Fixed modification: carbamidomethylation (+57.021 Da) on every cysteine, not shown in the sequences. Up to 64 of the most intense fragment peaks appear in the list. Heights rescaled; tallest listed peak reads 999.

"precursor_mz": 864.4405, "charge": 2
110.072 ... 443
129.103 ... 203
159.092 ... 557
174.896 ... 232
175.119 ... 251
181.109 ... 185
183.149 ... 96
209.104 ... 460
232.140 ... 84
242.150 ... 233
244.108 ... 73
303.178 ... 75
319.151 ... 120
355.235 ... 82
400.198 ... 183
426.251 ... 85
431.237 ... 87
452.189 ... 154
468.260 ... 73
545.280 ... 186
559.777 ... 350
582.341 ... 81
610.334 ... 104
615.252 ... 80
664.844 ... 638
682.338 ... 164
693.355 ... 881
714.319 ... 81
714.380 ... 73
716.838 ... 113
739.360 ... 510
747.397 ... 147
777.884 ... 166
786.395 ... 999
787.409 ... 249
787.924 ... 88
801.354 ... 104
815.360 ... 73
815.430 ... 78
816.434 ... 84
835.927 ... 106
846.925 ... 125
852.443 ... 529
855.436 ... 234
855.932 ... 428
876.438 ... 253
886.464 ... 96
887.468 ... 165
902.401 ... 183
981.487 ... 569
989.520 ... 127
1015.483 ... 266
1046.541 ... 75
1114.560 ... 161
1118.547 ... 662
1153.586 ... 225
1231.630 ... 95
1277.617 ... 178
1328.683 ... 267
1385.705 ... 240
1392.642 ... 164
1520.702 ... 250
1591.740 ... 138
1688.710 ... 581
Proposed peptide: GVWGPIHELGHNQQR (0.99)
Chemical formula: C76H114N26O21; Calculated monoisotopic mass: 1726.8652 Da; Precursor mass error: +0.7 ppm; Bonds covered: 14 of 14; Stretches of unproven order: none
Fragment ions: 175.119 [y1], 303.178 [y2], 431.237 [y3], 545.280 [y4], 682.338 [y5], 739.360 [y6], 852.443 [y7], 981.487 [y8], 1118.547 [y9], 559.777 [y9^2+], 1231.630 [y10], 1328.683 [y11], 664.844 [y11^2+], 1385.705 [y12], 693.355 [y12^2+], 786.395 [y13^2+], 835.927 [y14^2+], 400.198 [b4], 610.334 [b6], 747.397 [b7], 876.438 [b8], 989.520 [b9], 1046.541 [b10], 777.884 [y13-NH3^2+], 129.103 [a2], 582.341 [a6], 855.436 [prec-H2O^2+], 855.932 [prec-NH3^2+], 244.108 [internal WG], 110.072 [immonium H], 159.092 [immonium W]
Apparently also in the isolation window: LQLEQQVATGPALDNK [z=2] - 242.150 [b2], 355.235 [b3], 714.380 [y7], 815.430 [y8], 886.464 [y9]

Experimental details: Taxon: Homo sapiens. Conditions of this sample: material: bladder tissue; method: LC-MS/MS, Q Exactive HF. Proteolysis was carried out with trypsin. MS/MS fragmentation: HCD.